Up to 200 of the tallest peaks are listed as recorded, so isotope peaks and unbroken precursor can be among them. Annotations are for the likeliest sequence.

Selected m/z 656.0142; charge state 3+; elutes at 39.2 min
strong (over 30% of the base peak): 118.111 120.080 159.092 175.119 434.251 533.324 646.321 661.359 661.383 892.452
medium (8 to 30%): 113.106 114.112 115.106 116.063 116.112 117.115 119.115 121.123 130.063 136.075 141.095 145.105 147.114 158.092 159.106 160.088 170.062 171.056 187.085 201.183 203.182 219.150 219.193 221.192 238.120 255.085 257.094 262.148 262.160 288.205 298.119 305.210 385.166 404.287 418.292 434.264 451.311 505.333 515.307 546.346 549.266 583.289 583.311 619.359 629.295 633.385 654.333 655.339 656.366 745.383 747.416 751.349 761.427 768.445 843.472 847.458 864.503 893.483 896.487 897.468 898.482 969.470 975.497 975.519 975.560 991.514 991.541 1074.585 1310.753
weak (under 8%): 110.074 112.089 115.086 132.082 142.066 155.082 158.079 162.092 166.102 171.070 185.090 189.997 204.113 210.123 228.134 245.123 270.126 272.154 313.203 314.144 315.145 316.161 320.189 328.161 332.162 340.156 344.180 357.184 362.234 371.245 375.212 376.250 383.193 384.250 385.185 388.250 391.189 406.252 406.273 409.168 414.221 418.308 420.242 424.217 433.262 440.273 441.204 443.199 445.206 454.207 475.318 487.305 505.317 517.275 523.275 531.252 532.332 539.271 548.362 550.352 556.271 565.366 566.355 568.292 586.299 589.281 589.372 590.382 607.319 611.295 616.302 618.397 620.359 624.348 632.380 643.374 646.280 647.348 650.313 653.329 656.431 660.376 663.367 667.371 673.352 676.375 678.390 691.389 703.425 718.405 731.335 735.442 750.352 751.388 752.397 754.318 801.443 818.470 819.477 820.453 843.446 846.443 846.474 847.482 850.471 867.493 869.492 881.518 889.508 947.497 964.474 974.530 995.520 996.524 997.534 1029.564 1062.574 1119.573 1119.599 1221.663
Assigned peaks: y1+ +R = 175.119, y2+ +S = 262.148, y3+ +E = 391.189, y5+ +SA = 549.266, y6+ +P = 646.321, y7+ +V = 745.383, y8+ +F = 892.452, y9+ +V = 991.514, y10+ +Q = 1119.599, y11++ +W = 653.329, b1+ +(+304.21)-E = 434.251, b2+ +V = 533.324, b3+ +Q = 661.383, b4+ +W = 847.458, b5+ +Q = 975.519, b6+ +V = 1074.585, b7+ +F = 1221.663, y1-NH3+ = 158.092, y2-NH3+ = 245.123, y4-NH3+ = 445.206, y5-H2O+ = 531.252, y6-NH3+ = 629.295, y6-NH3++ = 315.145, b2-H2O+ = 515.307, b3-H2O+ = 643.374, a2+ = 505.333, a3+ = 633.385, int(VQ) = 228.134, imm W = 159.092, tag ion = 305.210, reporter ion = 113.106, reporter ion = 114.112, reporter ion = 115.106, reporter ion = 116.112, reporter ion = 117.115, reporter ion = 118.111, reporter ion = 119.115, reporter ion = 121.123
Proposed sequence: (+304.21)-EVQWQVFVPSAESR, 99%
Mods: an iTRAQ 8-plex tag on the N-terminus; Monoisotopic mass: 1965.0263 Da; Precursor mass error: -2.8 ppm; Backbone bonds with an ion: 12 of 13; Order taken from the database: S10-A11

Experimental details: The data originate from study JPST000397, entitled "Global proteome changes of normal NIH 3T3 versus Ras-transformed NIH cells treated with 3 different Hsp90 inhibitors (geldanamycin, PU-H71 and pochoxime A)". This one is from Mus musculus. Cleavage enzyme: trypsin. The measurements were made on TripleTOF 5600.